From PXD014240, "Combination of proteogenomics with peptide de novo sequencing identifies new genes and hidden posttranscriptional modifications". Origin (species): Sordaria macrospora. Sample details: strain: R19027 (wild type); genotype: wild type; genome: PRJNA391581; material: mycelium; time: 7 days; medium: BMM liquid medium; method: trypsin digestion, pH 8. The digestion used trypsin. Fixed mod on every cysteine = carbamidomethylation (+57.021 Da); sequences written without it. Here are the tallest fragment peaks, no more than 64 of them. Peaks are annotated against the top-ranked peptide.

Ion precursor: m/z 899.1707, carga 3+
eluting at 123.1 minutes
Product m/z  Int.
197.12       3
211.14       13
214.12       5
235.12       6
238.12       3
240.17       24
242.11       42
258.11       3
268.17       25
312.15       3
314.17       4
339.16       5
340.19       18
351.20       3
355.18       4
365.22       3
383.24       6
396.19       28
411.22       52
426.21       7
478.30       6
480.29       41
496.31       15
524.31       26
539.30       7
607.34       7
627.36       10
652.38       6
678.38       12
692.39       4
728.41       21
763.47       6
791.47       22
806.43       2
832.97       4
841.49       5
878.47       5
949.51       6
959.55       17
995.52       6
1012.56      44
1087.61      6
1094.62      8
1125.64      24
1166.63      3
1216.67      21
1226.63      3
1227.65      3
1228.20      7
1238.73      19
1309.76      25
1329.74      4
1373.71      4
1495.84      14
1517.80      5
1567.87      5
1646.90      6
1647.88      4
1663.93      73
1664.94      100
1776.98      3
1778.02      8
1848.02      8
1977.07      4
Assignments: 383.24 = y3 +HVK, 480.29 = y4 +P, 627.36 = y5 +F, 728.41 = y6 +T, 841.49 = y7 +I, 1012.56 = y9 +NG, 1125.64 = y10 +L, 1238.73 = y11 +L, 1309.76 = y12 +A, 1495.84 = y13 +W, 1663.93 = y15 +PA, 1977.07 = y18 +EAL, 242.11 = b2 +(ac)-AQ, 339.16 = b3 +P, 396.19 = b4 +G, 995.52 = y9-NH3, 1646.90 = y15-NH3, 214.12 = a2, 211.14 = int(LP), 235.12 = int(PH), 268.17 = int(PGL), 314.17 = int(IEA), 340.19 = int(PIE), 355.18 = int(PAW), 365.22 = int(PGLP), 411.22 = int(PIEA), 426.21 = int(PAWA), 478.30 = int(PGLPI), 524.31 = int(PIEAL), 539.30 = int(PAWAL), 607.34 = int(PGLPIE), 652.38 = int(PAWALL), 1664.94 = y15 isotope
Likeliest peptide: (ac)-AQPGLPIEALPAWALLNGITFPHVK
How sure: 0.99
Calculated mass: 2694.4897 Da; Precursor error: +0.2 ppm; Share of listed intensity explained: 75%; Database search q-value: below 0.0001; Source protein: SET domain-containing protein (SMACR_06551, A0A8S8ZS57); Organism: Sordaria macrospora